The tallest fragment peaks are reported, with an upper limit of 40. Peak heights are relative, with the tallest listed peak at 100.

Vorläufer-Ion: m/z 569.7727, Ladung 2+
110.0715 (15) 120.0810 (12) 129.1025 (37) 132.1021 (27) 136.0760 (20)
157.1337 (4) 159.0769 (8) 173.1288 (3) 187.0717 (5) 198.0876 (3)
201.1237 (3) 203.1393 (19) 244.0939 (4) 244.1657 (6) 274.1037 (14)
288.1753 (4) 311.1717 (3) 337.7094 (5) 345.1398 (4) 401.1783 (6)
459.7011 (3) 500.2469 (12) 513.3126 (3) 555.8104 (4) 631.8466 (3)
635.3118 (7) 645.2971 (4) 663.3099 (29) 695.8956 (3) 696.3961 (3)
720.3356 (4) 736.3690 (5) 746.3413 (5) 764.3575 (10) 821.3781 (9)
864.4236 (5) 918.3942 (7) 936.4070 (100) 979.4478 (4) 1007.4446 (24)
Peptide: ERDVYTGDAL
Confidence: near certain, 99%
PTMs: none
Monoisotopic mass: 1137.5302 Da
Error: +0.6 ppm
Intensity explained: 72%
Species: Homo sapiens
Measured neutral mass: 1137.531 Da
Fragment ions: 132.1021 y1, 136.0760 Imm-Y, 159.0769 internal TG, 187.0717 internal DA, 203.1393 y2, 244.0939 internal GDA, 274.1037 internal TGD, 345.1398 internal TGDA, 401.1783 b3, 459.7011 b8-H2O++, 500.2469 b4, 635.3118 a5, 645.2971 b5-H2O, 663.3099 b5, 746.3413 b6-H2O, 764.3575 b6, 821.3781 b7, 918.3942 b8-H2O, 936.4070 b8, 979.4478 a9, 1007.4446 b9

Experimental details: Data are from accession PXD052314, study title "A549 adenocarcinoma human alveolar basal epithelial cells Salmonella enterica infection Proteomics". The study covers Escherichia coli and Homo sapiens. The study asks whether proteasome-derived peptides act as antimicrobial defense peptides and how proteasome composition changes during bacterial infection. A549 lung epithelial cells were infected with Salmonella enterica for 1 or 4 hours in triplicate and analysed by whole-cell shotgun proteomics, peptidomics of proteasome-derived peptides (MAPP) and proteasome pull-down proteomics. Sample details: strain: A549; material: cells. Keep in mind that nobody digested this sample with a protease before measuring it. Note that the data were acquired on Orbitrap Exploris 480 with HCD fragmentation.